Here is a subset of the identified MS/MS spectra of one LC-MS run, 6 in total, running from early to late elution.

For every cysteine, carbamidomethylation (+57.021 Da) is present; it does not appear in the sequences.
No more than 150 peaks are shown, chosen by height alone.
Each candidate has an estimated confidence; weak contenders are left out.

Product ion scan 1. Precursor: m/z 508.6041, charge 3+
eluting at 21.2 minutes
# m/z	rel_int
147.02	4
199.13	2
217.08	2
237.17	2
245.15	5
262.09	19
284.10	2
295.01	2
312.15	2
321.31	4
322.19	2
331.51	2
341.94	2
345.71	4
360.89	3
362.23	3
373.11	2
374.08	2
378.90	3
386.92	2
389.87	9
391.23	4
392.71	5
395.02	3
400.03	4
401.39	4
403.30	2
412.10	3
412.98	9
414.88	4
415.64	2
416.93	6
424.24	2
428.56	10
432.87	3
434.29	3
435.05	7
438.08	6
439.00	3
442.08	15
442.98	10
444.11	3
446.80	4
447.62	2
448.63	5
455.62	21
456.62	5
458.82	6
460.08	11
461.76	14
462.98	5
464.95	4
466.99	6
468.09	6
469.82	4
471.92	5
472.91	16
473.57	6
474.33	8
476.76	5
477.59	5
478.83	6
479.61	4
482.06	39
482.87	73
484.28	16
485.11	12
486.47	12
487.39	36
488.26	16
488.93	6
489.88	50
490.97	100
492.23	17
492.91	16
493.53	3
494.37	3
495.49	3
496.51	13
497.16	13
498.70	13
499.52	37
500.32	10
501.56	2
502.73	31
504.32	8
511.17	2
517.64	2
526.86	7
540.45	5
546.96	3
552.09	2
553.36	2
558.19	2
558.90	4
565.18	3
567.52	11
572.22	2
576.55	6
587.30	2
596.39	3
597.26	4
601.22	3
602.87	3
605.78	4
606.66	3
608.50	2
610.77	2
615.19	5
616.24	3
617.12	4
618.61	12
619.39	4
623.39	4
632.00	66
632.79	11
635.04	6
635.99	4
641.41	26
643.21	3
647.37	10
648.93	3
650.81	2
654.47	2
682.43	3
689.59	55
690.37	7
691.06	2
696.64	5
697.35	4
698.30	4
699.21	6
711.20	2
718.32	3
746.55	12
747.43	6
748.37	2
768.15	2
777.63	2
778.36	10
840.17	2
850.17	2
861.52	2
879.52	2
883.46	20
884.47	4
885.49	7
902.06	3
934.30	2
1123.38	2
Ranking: {"VRVEYVHHIEDK": 0.99}
Modified residues: none
Observed mass: 1522.790 Da
Order not shown by the fragments: V1-E4
Marked peaks: y(1) = 147.02; y(2) = 262.09; y(6)++ = 389.87; y(3) = 391.23; b(7)++ = 442.08; b(11)+++ = 460.08; b(4) = 484.28; prec-H2O+++ = 502.73; y(4) = 504.32; b(9)++ = 567.52; b(10)++ = 632.00; y(5) = 641.41; b(5) = 647.37; b(11)++ = 689.59; b(6) = 746.55; b(6) isotope = 747.43; y(6) = 778.36; b(7) = 883.46; b(7) isotope = 884.47

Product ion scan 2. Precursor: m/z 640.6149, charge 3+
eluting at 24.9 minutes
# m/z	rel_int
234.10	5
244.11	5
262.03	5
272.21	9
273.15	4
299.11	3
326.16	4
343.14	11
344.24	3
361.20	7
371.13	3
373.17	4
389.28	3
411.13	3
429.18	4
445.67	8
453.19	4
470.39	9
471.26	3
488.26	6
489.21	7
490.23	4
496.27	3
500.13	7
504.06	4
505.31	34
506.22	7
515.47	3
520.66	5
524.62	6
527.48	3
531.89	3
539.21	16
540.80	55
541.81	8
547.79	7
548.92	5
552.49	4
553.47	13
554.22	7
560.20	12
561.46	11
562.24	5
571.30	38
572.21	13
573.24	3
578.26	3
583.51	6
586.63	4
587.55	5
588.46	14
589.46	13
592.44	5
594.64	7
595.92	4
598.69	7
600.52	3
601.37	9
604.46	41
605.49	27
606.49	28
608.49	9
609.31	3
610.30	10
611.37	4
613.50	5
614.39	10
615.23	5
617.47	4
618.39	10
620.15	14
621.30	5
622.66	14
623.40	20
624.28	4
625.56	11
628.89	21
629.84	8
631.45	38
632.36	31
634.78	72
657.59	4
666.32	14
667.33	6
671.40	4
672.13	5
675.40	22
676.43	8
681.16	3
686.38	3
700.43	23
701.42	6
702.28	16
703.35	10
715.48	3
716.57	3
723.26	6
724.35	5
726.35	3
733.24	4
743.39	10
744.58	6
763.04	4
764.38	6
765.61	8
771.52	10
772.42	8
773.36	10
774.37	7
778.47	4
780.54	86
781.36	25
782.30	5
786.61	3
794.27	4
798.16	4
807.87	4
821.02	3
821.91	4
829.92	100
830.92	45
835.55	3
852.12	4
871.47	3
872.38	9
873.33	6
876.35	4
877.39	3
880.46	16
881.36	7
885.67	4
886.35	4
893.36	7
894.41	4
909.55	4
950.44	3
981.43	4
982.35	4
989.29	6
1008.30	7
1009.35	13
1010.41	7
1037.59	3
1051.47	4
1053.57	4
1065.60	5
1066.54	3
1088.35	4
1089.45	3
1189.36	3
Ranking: {"CTVCNYIHEGDTPPEK": 0.99}
Modified residues: only the fixed ones
Observed mass: 1918.823 Da
Order not shown by the fragments: N5-I7, P14-K16
Marked peaks: b(2) = 262.03; b(3)-H2O = 343.14; b(3) = 361.20; y(3) = 373.17; y(4) = 470.39; y(4) isotope = 471.26; y(9)++ = 505.31; y(5) = 571.30; y(5) isotope = 572.21; prec-H2O+++ = 634.78; b(11)-H2O++ = 666.32; b(11)++ = 675.40; y(6) = 686.38; y(12)++ = 700.43; y(7) = 743.39; y(7) isotope = 744.58; y(13)-H2O++ = 771.52; y(13)++ = 780.54; y(14)++ = 829.92; y(8) = 872.38; y(15)++ = 880.46; y(9) = 1009.35; y(9) isotope = 1010.41

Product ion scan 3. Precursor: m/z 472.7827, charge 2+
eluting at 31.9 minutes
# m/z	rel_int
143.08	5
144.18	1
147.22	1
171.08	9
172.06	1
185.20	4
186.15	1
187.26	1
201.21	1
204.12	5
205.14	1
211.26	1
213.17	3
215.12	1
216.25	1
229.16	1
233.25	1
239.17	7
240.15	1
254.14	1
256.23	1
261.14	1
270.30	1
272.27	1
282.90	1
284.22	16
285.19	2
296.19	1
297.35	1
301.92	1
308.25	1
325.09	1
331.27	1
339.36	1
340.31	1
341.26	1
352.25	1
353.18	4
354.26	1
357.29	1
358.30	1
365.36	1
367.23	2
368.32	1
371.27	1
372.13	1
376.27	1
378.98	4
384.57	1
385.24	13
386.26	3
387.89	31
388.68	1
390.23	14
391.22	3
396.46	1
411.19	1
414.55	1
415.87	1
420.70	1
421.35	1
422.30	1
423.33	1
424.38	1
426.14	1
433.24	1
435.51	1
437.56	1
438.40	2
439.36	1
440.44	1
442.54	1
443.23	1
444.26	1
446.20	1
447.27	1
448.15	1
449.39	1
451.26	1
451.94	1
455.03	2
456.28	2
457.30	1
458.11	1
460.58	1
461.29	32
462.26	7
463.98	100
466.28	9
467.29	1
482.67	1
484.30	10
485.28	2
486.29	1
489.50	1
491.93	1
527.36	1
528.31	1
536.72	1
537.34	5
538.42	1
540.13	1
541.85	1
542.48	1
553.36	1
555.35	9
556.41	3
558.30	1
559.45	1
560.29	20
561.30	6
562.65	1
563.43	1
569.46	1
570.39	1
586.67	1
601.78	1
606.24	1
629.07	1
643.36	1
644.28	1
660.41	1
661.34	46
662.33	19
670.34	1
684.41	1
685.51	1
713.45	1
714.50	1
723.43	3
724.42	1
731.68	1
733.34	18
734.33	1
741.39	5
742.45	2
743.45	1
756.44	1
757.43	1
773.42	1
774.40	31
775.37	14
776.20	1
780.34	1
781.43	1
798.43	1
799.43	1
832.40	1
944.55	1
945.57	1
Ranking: {"GLLTVAWGK": 0.99}
Modified residues: none
Observed mass: 943.551 Da
Order not shown by the fragments: G1-L2, G8-K9
Marked peaks: a(2) = 143.08; b(2) = 171.08; y(2) = 204.12; b(3) = 284.22; b(4)-H2O = 367.23; b(4)-H2O isotope = 368.32; b(4) = 385.24; b(4) isotope = 386.26; y(7)++ = 387.89; y(3) = 390.23; y(3) isotope = 391.22; y(4) = 461.29; y(4) isotope = 462.26; prec-H2O++ = 463.98; b(5)-H2O = 466.28; b(5)-H2O isotope = 467.29; b(5) = 484.30; b(5) isotope = 485.28; b(6)-H2O = 537.34; b(6)-H2O isotope = 538.42; b(6) = 555.35; b(6) isotope = 556.41; y(5) = 560.29; y(5) isotope = 561.30; y(6) = 661.34; y(6) isotope = 662.33; b(7)-H2O = 723.43; b(7)-H2O isotope = 724.42; b(7) = 741.39; b(7) isotope = 742.45; y(7) = 774.40; y(7) isotope = 775.37

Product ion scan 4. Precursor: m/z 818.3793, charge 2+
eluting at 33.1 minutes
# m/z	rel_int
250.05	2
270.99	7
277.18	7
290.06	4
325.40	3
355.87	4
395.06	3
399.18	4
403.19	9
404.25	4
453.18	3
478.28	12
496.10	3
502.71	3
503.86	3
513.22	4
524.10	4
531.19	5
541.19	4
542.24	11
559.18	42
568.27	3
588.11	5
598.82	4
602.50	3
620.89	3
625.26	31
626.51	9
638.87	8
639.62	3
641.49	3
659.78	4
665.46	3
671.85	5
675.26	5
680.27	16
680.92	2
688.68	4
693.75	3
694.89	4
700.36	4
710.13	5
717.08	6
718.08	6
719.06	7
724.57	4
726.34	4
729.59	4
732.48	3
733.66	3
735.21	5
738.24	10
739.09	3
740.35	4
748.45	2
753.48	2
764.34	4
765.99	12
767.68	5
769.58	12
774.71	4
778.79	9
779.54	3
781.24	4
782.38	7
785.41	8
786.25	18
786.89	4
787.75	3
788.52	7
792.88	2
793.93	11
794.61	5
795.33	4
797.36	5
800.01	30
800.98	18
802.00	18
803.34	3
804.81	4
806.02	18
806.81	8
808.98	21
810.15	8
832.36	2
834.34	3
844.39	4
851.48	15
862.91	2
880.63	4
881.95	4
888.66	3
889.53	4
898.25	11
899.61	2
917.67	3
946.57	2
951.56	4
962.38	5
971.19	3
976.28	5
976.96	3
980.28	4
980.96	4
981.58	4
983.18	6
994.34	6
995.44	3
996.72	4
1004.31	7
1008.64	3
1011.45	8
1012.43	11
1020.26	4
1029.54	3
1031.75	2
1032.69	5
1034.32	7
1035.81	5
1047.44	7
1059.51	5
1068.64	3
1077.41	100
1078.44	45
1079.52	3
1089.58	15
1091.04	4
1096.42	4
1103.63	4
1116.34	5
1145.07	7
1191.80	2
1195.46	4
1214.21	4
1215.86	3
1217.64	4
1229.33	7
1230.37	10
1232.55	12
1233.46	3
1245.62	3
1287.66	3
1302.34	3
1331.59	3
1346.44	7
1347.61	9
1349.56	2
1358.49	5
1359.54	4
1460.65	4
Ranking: {"SDENLPEILGDYDR": 0.99}
Modified residues: none
Observed mass: 1634.744 Da
Order not shown by the fragments: S1-L5, P6-E7, D13-R14
Marked peaks: y(2) = 290.06; y(3) = 453.18; a(5) = 531.19; b(5)-H2O = 541.19; b(5)-NH3 = 542.24; b(5) = 559.18; y(4) = 568.27; y(5) = 625.26; y(6) = 738.24; y(6) isotope = 739.09; y(13)-H2O++ = 765.99; b(7) = 785.41; y(7) = 851.48; b(8) = 898.25; y(8)-H2O = 962.38; b(9) = 1011.45; y(9) = 1077.41; y(9) isotope = 1078.44

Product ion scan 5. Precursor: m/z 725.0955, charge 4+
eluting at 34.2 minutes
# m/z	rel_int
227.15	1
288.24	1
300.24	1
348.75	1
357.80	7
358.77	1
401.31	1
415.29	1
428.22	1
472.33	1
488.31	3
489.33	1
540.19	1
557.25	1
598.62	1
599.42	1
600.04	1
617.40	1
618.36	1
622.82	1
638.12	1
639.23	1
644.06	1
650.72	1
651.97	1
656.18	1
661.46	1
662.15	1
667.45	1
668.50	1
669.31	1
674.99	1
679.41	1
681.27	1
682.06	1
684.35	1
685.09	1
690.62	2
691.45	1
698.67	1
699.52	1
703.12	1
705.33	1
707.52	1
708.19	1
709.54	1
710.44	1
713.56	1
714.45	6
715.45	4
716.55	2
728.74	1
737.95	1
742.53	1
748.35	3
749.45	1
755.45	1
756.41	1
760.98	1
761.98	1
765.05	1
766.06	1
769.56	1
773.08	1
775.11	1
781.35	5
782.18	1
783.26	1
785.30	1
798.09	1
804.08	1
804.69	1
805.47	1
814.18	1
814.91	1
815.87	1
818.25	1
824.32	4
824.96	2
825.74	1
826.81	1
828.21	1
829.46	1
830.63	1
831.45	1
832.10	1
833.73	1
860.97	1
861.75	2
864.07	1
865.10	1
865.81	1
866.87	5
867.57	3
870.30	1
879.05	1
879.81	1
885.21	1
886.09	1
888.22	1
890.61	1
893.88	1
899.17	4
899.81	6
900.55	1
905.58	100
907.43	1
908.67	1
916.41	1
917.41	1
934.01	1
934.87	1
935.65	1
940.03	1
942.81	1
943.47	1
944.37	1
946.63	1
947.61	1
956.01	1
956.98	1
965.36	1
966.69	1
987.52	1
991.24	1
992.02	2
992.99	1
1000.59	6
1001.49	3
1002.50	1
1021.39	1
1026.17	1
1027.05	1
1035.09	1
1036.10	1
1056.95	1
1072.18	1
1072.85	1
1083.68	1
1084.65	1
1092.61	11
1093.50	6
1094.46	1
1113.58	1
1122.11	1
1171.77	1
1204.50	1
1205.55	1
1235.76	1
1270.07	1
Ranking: {"AIDQEVVTLMHSTHMGCASDPESILR": 0.90}
Modified residues: only the fixed ones
Observed mass: 2896.353 Da
Order not shown by the fragments: A1-I2, D3-Q4, V7-D20, P21-E22, S23-R26
Marked peaks: y(6)++ = 357.80; y(4) = 488.31; y(4) isotope = 489.33; y(6) = 714.45; y(6) isotope = 715.45; y(20)+++ = 748.35; y(21)+++ = 781.35; y(22)+++ = 824.32; y(24)+++ = 905.58; b(20)++ = 1092.61

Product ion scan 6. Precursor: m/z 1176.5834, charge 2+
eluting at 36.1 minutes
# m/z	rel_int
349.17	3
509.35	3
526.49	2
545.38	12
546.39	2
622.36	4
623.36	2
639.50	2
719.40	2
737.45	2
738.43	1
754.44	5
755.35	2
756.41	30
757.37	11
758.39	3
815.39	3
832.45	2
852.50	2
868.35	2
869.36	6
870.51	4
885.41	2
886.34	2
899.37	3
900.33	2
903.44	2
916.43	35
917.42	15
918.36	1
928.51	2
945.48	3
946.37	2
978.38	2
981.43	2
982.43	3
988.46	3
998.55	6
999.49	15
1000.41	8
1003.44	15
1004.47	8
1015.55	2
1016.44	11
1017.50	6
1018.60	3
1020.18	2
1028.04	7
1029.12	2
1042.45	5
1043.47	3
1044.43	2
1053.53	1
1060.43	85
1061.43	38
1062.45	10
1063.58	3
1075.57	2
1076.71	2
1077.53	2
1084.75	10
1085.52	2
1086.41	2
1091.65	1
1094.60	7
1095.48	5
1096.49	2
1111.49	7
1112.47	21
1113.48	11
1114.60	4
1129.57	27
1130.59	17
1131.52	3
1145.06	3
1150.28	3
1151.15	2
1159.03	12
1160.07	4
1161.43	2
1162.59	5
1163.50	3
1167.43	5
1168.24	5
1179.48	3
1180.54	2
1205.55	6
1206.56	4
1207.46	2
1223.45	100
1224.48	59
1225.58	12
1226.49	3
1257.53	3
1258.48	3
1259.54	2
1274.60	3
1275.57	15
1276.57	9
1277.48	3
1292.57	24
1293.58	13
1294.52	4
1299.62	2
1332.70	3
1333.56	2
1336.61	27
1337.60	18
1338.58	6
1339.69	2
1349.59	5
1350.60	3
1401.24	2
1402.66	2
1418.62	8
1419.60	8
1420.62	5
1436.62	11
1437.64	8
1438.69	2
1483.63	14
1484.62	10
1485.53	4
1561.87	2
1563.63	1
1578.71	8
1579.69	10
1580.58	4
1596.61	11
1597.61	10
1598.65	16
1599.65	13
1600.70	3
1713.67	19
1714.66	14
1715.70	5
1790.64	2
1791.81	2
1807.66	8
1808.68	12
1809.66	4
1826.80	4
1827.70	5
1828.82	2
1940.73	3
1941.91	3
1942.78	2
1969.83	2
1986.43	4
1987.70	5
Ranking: {"LAINNLDDFIYGSCPNPVTTK": 0.99}
Modified residues: only the fixed ones
Observed mass: 2351.152 Da
Order not shown by the fragments: L1-A2, P15-N16, P17-V18, T19-K21
Marked peaks: y(3) = 349.17; b(5)-NH3 = 509.35; y(5) = 545.38; y(5) isotope = 546.39; b(6)-NH3 = 622.36; b(6)-NH3 isotope = 623.36; b(7) = 754.44; b(7) isotope = 755.35; y(7) = 756.41; y(7) isotope = 757.37; b(8)-NH3 = 852.50; b(8) = 869.36; b(8) isotope = 870.51; y(8)-NH3 = 899.37; y(8)-NH3 isotope = 900.33; y(8) = 916.43; y(8) isotope = 917.42; a(9) = 988.46; b(9)-H2O = 998.55; b(9)-NH3 = 999.49; b(9)-NH3 isotope = 1000.41; y(9) = 1003.44; y(9) isotope = 1004.47; b(9) = 1016.44; b(9) isotope = 1017.50; y(18)++ = 1028.04; y(10)-H2O = 1042.45; y(10) = 1060.43; y(10) isotope = 1061.43; y(19)++ = 1084.75; b(10)-H2O = 1111.49; b(10)-NH3 = 1112.47; b(10)-NH3 isotope = 1113.48; b(10) = 1129.57; b(10) isotope = 1130.59; y(11)-H2O = 1205.55; y(11) = 1223.45; y(11) isotope = 1224.48; b(11)-H2O = 1274.60; b(11)-NH3 = 1275.57; b(11)-NH3 isotope = 1276.57; b(11) = 1292.57; b(11) isotope = 1293.58; y(12) = 1336.61; y(12) isotope = 1337.60; b(12) = 1349.59; b(12) isotope = 1350.60; b(13)-H2O = 1418.62; b(13)-NH3 = 1419.60; b(13)-NH3 isotope = 1420.62; b(13) = 1436.62; b(13) isotope = 1437.64; y(13) = 1483.63; y(13) isotope = 1484.62; b(14)-H2O = 1578.71; b(14)-NH3 = 1579.69; b(14)-NH3 isotope = 1580.58; b(14) = 1596.61; b(14) isotope = 1597.61; y(14) = 1598.65; y(14) isotope = 1599.65; y(15) = 1713.67; y(15) isotope = 1714.66; b(16) = 1807.66; y(16) = 1826.80; y(16) isotope = 1827.70

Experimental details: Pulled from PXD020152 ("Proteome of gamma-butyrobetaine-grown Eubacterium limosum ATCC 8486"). The sample analysed here came from Eubacterium limosum. Experimental condition: strain: ATCC 8486; genome: CP019962.1; material: cells; treatment: gamma-butyrobetaine as growth substrate; dose: 50 mM; medium: defined anaerobic low salt medium. The peptides result from digestion with trypsin. The measurements were made on Orbitrap Fusion. Low-resolution MS/MS; allow 0.5 m/z on fragment masses.